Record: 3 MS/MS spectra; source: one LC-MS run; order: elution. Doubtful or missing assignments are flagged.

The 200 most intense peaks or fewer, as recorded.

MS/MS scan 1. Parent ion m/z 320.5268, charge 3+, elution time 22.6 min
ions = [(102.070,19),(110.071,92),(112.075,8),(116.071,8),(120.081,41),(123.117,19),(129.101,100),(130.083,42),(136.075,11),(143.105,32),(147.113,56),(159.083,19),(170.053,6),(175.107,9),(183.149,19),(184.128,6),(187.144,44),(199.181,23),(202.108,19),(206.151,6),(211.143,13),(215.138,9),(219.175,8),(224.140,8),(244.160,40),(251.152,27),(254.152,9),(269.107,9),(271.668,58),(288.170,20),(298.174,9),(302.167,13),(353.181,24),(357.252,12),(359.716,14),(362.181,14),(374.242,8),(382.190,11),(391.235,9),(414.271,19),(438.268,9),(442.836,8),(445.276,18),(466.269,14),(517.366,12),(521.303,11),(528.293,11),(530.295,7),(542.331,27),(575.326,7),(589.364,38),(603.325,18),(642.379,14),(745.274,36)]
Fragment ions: no assignments
Top candidate: unassigned

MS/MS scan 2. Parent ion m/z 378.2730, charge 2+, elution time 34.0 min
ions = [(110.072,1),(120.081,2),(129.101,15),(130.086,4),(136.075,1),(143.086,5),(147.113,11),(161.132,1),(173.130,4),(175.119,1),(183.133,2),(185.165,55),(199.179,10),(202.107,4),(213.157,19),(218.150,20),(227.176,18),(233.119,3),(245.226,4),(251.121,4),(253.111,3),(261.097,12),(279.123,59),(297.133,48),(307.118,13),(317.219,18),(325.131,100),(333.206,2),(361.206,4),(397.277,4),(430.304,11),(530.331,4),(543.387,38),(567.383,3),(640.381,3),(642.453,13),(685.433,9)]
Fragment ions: 147.11 [y1 +K], 218.15 [y2 +A], 317.22 [y3 +V], 430.30 [y4 +L], 543.39 [y5 +L], 642.45 [y6 +V], 213.16 [b2 +LV], 129.10 [y1-H2O], 130.09 [y1-NH3], 185.17 [a2]
Top candidate: LVLLVAK
Assignment confidence: 0.95
Runners-up: none

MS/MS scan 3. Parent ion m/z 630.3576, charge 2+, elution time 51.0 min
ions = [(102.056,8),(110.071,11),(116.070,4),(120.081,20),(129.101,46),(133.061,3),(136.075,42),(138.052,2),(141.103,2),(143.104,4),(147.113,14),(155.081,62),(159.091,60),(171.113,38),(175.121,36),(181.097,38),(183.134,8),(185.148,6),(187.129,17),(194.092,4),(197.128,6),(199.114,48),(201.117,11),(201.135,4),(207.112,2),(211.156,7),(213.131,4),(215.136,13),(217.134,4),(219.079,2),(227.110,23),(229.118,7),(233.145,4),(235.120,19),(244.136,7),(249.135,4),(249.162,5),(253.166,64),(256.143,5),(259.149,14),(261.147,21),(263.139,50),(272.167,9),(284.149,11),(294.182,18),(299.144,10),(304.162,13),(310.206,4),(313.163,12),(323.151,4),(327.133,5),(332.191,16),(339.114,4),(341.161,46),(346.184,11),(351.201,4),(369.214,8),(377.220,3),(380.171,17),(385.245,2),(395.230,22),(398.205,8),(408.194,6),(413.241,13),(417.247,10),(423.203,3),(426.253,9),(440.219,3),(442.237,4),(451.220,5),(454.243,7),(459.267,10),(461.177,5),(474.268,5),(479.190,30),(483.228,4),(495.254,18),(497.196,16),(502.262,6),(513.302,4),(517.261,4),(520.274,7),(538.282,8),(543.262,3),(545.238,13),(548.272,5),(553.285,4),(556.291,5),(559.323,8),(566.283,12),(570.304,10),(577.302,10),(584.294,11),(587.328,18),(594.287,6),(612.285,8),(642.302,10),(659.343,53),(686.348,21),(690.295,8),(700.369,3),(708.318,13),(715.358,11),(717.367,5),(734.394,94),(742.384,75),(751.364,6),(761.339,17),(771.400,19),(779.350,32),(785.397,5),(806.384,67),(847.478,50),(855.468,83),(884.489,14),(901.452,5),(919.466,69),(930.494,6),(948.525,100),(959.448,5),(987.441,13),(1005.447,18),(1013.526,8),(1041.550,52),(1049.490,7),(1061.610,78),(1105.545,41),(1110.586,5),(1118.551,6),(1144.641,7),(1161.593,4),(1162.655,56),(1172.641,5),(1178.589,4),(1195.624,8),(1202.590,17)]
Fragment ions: no assignments
Top candidate: unidentified
A peptide near this m/z would explain some peaks: HPYFYAPELLYYANK/3 at m/z 630.31, with 147.11 [y1], 235.12 [b2], 332.19 [y3], 495.25 [y4], 708.32 [b5], 771.40 [y6], 779.35 [b6], 884.49 [y7], 1005.45 [b8], 1013.53 [y8], 1110.59 [y9]

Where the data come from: Proteins were proteolysed with trypsin.